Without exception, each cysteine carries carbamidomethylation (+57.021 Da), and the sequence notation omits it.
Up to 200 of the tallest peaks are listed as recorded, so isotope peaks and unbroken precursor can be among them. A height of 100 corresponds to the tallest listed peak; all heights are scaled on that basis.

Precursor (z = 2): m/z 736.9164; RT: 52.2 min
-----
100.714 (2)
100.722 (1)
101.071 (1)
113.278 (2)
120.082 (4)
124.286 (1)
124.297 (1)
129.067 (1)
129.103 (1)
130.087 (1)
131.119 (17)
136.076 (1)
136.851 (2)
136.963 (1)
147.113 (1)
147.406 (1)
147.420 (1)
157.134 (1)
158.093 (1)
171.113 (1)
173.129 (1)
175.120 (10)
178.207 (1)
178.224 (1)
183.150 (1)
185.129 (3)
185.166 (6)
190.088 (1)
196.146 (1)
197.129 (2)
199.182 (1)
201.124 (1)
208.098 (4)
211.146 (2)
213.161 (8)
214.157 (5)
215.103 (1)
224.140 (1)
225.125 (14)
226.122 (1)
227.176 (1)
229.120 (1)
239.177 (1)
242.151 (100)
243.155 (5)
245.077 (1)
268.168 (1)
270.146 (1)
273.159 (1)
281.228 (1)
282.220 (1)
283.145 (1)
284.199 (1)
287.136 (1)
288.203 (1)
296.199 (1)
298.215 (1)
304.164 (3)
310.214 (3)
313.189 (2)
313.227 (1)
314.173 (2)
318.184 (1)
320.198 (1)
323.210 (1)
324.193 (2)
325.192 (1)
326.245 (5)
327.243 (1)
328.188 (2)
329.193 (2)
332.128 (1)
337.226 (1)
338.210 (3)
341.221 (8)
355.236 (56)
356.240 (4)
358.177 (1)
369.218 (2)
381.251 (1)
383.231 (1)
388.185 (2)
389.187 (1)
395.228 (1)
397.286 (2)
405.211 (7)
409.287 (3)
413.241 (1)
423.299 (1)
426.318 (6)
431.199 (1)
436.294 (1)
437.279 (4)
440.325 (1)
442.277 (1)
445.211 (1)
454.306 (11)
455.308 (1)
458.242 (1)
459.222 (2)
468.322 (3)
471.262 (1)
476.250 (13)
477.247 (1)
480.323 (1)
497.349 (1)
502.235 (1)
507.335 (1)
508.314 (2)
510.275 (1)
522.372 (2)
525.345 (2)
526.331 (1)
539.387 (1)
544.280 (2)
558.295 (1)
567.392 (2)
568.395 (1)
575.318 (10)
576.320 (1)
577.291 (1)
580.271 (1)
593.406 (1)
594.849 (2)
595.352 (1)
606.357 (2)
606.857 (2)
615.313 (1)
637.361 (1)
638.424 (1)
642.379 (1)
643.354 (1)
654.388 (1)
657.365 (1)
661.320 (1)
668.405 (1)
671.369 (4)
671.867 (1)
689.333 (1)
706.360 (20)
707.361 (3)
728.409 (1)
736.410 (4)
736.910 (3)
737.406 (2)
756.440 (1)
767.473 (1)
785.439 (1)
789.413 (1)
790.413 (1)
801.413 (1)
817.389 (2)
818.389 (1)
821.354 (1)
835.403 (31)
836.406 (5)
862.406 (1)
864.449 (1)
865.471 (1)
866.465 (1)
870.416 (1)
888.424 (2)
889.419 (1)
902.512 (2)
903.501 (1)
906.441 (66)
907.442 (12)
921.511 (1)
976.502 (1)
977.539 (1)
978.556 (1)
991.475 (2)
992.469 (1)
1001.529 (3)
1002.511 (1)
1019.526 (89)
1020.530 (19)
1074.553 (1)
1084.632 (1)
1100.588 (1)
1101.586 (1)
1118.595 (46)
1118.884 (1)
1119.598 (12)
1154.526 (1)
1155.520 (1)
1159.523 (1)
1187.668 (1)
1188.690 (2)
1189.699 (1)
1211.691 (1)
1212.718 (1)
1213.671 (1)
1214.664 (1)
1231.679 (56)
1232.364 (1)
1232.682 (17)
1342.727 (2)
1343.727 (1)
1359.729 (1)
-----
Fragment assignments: 175.12: y1+; 304.16: y2+; 405.21: y3+; 476.25: y4+; 575.32: y5+; 706.36: y6+; 835.40: y7+; 906.44: y8+; 1019.53: y9+; 1118.60: y10+; 1231.68: y11+; 1359.73: y12+; 242.15: b2+; 355.24: b3+; 454.31: b4+; 567.39: b5+; 638.42: b6+; 767.47: b7+; 158.09: y1-NH3+; 287.14: y2-NH3+; 388.19: y3-NH3+; 458.24: y4-H2O+; 459.22: y4-NH3+; 558.30: y5-NH3+; 689.33: y6-NH3+; 817.39: y7-H2O+; 888.42: y8-H2O+; 445.21: y8-NH3++; 1100.59: y10-H2O+; 1213.67: y11-H2O+; 671.37: y12-H2O++; 224.14: b2-H2O+; 225.13: b2-NH3+; 337.23: b3-H2O+; 338.21: b3-NH3+; 436.29: b4-H2O+; 437.28: b4-NH3+; 214.16: a2+; 327.24: a3+; 539.39: a5+; 728.41: precursor-NH3++; 736.91: precursor++; 157.13: internal LA-CO; 171.11: internal VA; 185.13: internal LA; 185.17: internal LV-CO; 213.16: internal LV; 284.20: internal VLA; 314.17: internal LAE; 326.25: internal LVL; 332.13: internal AEM; 341.22: internal QLV; 397.29: internal LVLA; 413.24: internal VLAE; 431.20: internal AEMV; 101.07: imm(Q); 243.16: b2+ isotope; 356.24: b3+ isotope; 389.19: y3-NH3+ isotope; 455.31: b4+ isotope; 477.25: y4+ isotope; 568.40: b5+ isotope; 576.32: y5+ isotope; 671.87: y12-H2O++ isotope; 707.36: y6+ isotope; 737.41: precursor++ isotope; 818.39: y7-H2O+ isotope; 836.41: y7+ isotope; 889.42: y8-H2O+ isotope; 907.44: y8+ isotope; 1020.53: y9+ isotope; 1101.59: y10-H2O+ isotope; 1119.60: y10+ isotope; 1214.66: y11-H2O+ isotope; 1232.68: y11+ isotope
First choice: LQLVLAEMVATER (very high, 99%)
Modified residues: none | Calculated mass: 1471.8069 Da | Precursor mass error: +7.7 ppm | Matched intensity: 82% | Stretches of unproven order: none

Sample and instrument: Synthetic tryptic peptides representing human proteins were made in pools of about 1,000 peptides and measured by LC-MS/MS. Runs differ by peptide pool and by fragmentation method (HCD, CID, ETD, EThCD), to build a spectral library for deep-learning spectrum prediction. Recorded for this sample: run type: standard; material: synthetic tryptic peptide pool. Tandem mass spectra were obtained on Orbitrap Fusion ETD by means of HCD fragmentation. Origin: chemical peptide synthesis.